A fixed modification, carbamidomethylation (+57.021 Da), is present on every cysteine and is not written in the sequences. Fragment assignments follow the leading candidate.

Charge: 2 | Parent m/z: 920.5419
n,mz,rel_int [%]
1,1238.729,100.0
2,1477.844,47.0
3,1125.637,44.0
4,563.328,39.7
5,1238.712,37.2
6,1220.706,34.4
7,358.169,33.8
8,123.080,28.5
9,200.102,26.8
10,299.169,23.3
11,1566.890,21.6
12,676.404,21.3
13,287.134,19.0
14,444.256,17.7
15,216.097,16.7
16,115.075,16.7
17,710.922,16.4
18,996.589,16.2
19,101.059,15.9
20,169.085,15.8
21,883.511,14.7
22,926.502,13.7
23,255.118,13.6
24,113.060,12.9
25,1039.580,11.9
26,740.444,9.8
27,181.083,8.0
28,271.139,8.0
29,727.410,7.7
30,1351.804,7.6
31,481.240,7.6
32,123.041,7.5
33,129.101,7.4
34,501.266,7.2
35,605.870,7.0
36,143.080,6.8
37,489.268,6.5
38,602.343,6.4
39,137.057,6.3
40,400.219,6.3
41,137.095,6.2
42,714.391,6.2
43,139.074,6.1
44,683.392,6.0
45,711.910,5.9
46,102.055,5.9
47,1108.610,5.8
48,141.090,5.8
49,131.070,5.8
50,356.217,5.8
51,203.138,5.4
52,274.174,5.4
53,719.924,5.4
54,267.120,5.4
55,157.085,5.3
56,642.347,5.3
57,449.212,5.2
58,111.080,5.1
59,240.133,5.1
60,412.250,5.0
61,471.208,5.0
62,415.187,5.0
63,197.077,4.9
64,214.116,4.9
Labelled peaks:
y2 +AL: 203.138
y3 +A: 274.174
y6 +SGA: 489.268
y7 +I: 602.343
b2 +QA: 200.102
b3 +V: 299.169
b4 +I: 412.250
b8: 883.511
b9 +I: 996.589
b10 +E: 1125.637
b10(2+): 563.328
b11 +I: 1238.729
b12 +I: 1351.804
b12(2+): 676.404
b13(2+) +S: 719.924
b15 +GA: 1566.890
b10-NH3: 1108.610
b11-H2O: 1220.706
b13-H2O(2+): 710.922
b14-H2O: 1477.844
int. AA: 143.080
int. AAA: 214.116
int. SGA: 216.097
int. GAAA: 271.139
int. SGAA: 287.134
int. ELI: 356.217
Imm-E: 102.055
Top hit: QAVITKELIEIISGAAAL [high, 98%]
Calculated monoisotopic mass: 1839.0717 Da
Mass error: -1.3 ppm
Residues the ladder does not order: Q1-A2, T5-L8, G14-A15, A17-L18

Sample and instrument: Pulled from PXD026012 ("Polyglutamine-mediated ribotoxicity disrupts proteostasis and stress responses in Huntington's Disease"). Species listed for the study: Homo sapiens and Mus musculus. Polysome or detergent-resistant aggregate proteins precipitated with methanol-chloroform, reduced, alkylated and trypsin digested in urea. Peptides were separated by nanoLC on a C18 EASY-Spray column and analysed by data-dependent MS/MS on a Q Exactive Plus or Orbitrap Elite. Conditions of this sample: method: HCD, Orbitrap MS/MS peak list (MaxQuant). Proteins were digested with trypsin. The peak lists were processed by MaxQuant, which moves fragments of known charge to their 1+ m/z.